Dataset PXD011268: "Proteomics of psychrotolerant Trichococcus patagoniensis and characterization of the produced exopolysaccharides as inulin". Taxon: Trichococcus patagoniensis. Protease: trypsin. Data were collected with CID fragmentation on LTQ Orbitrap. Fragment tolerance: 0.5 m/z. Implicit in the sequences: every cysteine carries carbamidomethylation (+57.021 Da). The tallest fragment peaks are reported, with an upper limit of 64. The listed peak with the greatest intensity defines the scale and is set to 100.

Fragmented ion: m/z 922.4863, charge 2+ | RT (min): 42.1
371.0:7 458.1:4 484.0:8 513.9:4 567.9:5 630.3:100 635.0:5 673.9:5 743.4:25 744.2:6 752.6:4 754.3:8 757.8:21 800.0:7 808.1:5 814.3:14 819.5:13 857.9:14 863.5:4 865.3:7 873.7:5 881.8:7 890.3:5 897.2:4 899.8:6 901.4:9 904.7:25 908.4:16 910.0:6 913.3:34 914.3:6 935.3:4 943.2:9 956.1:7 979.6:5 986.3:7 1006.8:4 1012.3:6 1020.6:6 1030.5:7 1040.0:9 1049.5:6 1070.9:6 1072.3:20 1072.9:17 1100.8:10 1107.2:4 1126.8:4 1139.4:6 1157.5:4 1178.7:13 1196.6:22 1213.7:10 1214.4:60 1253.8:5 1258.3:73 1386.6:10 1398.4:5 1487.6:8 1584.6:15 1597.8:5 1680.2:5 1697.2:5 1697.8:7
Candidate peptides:
#1 EVQTKWEEAIPCLLK (confident, 99%)
Mods: only the fixed ones; Elemental formula: C83H134N20O25S; Theoretical neutral mass: 1842.9550 Da; Cleavages seen: 10 of 14; Protein's organism: Trichococcus patagoniensis; Observed mass: 1842.958 Da
What each peak is: b4 at 458.1, y5 at 630.3, y6 at 743.4, b6-H2O at 754.3, y7 at 814.3, y14++ at 857.9, b7 at 901.4, p-H2O++ at 913.3, y8 at 943.2, b8-H2O at 1012.3, b8 at 1030.5, y9 at 1072.3, b10-H2O at 1196.6, b10 at 1214.4, y10 at 1258.3, y11 at 1386.6, y12 at 1487.6, b13 at 1584.6, y13-H2O at 1597.8